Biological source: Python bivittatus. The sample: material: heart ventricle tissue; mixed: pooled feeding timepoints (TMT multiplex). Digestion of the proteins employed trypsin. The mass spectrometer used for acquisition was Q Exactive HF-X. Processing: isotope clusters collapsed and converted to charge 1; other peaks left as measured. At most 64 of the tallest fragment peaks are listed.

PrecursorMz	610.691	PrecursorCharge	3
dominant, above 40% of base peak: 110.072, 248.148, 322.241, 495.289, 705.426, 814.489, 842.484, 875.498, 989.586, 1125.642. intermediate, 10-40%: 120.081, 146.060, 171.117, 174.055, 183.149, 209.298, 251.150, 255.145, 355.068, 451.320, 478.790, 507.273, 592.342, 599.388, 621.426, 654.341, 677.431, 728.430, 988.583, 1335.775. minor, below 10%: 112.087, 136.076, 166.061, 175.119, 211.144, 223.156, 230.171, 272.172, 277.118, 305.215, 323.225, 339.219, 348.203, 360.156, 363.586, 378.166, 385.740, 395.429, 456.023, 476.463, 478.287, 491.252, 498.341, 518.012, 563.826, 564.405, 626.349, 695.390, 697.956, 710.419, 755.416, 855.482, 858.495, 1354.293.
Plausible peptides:
#1 [+304.2071]-W[+3.9949]PIHLFETLLPR	90%
Modifications: a TMTpro tag on the N-terminus and oxidation to kynurenine on W1; Formula: C82[13C]7H137N19[15N]2O20; Taxon: Python bivittatus; Observed mass: 1829.051 Da
Fragment assignments: 110.072 = immonium H; 112.087 = immonium R-NH3; 120.081 = immonium F; 175.119 = y1; 183.149 = PI-CO internal; 211.144 = PI internal; 223.156 = IH-CO internal; 251.150 = IH internal; 255.145 = y2-NH3; 272.172 = y2; 277.118 = FE internal; 305.215 = intact tag; 348.203 = PIH internal; 360.156 = FET-H2O internal; 378.166 = FET internal; 478.287 = b5²⁺; 491.252 = LFET internal; 495.289 = b1; 498.341 = y4; 592.342 = b2; 599.388 = y5; 677.431 = a3; 705.426 = b3; 710.419 = y6-H2O; 728.430 = y6; 814.489 = a4; 842.484 = b4; 875.498 = y7; 988.583 = y8; 1125.642 = y9; 1335.775 = y11